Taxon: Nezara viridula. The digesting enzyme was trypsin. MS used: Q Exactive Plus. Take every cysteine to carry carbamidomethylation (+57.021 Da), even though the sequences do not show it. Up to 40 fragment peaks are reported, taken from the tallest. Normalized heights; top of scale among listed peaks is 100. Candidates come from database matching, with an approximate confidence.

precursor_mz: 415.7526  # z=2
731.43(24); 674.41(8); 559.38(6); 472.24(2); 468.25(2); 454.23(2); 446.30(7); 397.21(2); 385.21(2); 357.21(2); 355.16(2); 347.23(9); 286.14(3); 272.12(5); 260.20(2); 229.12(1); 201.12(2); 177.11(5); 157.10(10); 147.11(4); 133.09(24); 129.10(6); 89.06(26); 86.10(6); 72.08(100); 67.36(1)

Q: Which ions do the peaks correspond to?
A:
immonium V	72.08
immonium L/I	86.10
a2	129.10
y1	147.11
b2	157.10
internal SI	201.12
internal DI	229.12
y2	260.20
b3	272.12
internal GDI	286.14
y3	347.23
y7-H2O²⁺	357.21
b4	385.21
y4	446.30
y5	559.38
y6	674.41
y7	731.43

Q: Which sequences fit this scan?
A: VGDIVSIK (firm)

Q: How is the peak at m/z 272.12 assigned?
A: m/z 272.12, ion b3, the first 3 residues (VGD), charge 1+.

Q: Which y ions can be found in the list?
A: y1, y2, y3, y4, y5, y6 and y7.